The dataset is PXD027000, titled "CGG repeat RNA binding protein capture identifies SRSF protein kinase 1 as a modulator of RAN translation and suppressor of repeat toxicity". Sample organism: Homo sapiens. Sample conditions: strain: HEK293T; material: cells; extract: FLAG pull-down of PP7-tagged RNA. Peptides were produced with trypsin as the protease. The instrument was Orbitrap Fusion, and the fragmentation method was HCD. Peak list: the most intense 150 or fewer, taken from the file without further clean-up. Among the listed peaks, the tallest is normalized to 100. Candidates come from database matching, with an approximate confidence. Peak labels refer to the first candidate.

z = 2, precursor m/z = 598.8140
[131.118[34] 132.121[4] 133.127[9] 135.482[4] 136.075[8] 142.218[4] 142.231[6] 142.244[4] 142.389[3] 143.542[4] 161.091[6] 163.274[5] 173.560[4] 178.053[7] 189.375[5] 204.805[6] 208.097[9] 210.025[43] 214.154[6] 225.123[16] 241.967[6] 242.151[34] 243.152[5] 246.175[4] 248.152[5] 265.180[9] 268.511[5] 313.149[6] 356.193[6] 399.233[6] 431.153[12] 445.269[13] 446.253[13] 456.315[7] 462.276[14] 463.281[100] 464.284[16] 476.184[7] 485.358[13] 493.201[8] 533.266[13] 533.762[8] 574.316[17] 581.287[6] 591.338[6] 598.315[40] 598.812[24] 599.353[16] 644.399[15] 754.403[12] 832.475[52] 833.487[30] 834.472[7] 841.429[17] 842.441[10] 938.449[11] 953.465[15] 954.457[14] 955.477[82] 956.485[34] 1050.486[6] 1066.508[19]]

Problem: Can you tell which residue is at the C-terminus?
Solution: K = lysine.

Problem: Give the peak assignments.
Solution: 265.180 -> y2 +NK[+4.0251] | 463.281 -> y4 +PT | 591.338 -> y5 +Q | 754.403 -> y6 +Y | 841.429 -> y7 +S | 955.477 -> y8 +N | 242.151 -> b2 +LQ | 356.193 -> b3 +N | 133.127 -> y1-H2O | 248.152 -> y2-NH3 | 445.269 -> y4-H2O | 446.253 -> y4-NH3 | 574.316 -> y5-NH3 | 938.449 -> y8-NH3 | 1066.508 -> y9-NH3 | 533.266 -> y9-H2O^2 | 225.123 -> b2-NH3 | 214.154 -> a2 | 598.812 -> prec^2 | 313.149 -> internal PTN | 493.201 -> internal QNSY | 136.075 -> imm. Y | 243.152 -> b2 iso1 | 464.284 -> y4 iso1 | 956.485 -> y8 iso1

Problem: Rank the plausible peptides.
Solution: LQNSYQPTNK[+4.0251]
Reliability: 99%

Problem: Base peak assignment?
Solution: At m/z 463.281 the ion is y4, which denotes the last 4 residues (PTNK), charge 1+.

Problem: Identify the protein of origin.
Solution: Probable ATP-dependent RNA helicase DDX46 (DDX46, Q7L014), residues 1016 to 1025.